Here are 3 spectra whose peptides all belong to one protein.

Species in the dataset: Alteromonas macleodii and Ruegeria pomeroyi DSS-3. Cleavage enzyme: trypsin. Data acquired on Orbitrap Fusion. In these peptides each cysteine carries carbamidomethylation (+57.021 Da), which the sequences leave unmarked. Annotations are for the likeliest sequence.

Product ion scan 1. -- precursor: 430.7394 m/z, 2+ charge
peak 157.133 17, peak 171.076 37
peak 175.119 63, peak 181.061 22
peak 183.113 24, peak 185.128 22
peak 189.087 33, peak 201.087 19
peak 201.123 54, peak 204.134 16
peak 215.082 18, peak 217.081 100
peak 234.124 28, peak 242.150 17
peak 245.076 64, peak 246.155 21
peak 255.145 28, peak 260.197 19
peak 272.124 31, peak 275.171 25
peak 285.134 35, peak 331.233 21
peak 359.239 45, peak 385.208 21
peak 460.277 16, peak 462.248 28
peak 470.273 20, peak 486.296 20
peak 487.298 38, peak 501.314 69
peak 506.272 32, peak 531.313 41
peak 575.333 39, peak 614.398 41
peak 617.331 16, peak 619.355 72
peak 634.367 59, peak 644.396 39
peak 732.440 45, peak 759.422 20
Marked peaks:
189.087,a2
217.081,b2
260.197,y2
272.124,internal-AEA
331.233,y3
385.208,internal-LAEA
460.277,y4
531.313,y5
644.396,y6
759.422,y7
Suggested sequence: TDLAEALK
Certainty: 99%

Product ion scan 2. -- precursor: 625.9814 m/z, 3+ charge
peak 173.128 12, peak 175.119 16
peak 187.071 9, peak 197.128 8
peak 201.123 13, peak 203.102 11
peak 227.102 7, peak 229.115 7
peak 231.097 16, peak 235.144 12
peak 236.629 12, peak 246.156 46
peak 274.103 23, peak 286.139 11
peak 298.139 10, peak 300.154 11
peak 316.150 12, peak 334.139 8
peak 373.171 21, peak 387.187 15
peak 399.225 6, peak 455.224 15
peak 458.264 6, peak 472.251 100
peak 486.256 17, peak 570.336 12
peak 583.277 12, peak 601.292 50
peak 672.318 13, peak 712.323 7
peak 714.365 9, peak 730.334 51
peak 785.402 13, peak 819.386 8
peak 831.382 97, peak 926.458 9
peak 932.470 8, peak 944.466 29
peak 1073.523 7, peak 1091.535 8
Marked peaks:
173.128,a2
175.119,y1
187.071,internal-DA
201.123,b2
203.102,internal-TE-CO
227.102,internal-EP
231.097,internal-TE
236.629,y4²⁺
246.156,y2
274.103,internal-SDA
286.139,internal-DAV
298.139,b3-H2O
300.154,internal-LDA
316.150,b3
334.139,internal-DAF
373.171,internal-SDAV
387.187,b4
399.225,internal-DAVL
455.224,y4-NH3
472.251,y4
486.256,b5
583.277,y5-H2O
601.292,y5
712.323,y6-H2O
714.365,b7
730.334,y6
785.402,b8
831.382,y7
926.458,y8-H2O
932.470,b9
944.466,y8
1073.523,y9-H2O
1091.535,y9
Suggested sequence: ISDAVLDAFLTEEPEAR
Certainty: 99%

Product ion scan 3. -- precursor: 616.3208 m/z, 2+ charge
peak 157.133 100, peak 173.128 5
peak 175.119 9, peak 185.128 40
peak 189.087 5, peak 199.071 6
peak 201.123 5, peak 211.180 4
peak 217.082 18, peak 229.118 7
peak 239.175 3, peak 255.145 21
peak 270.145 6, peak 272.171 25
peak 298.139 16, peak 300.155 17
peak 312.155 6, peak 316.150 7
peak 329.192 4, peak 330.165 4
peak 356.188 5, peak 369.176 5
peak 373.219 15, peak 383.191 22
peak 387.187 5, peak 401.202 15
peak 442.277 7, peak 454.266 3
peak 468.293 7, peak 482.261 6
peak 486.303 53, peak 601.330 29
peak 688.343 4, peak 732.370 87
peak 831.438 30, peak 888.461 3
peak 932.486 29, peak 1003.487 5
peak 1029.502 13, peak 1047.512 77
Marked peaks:
157.133,a2
173.128,internal-TV-CO
175.119,y1
185.128,b2
189.087,internal-DT-CO
199.071,internal-DT-H2O
201.123,internal-TV
217.082,internal-DT
229.118,internal-ID
255.145,y2-NH3
272.171,y2
298.139,internal-DTV-H2O
300.155,b3
312.155,internal-IDT-H2O
316.150,internal-DTV
330.165,internal-IDT
356.188,y3-NH3
373.219,y3
383.191,b4-H2O
401.202,b4
468.293,y4-H2O
482.261,b5-H2O
486.303,y4
601.330,y5
732.370,y6
831.438,y7
932.486,y8
1029.502,y9-H2O
1047.512,y9
Suggested sequence: AIDTVMDLTPR
Certainty: 99%

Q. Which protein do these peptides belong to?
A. S-adenosylmethionine synthase (metK, Q5LLL2, Ruegeria pomeroyi).

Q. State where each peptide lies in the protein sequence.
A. ISDAVLDAFLTEEPEAR (25-41), AIDTVMDLTPR (336-346), TDLAEALK (383-390).

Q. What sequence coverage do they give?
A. 36 of 393 residues covered (9%).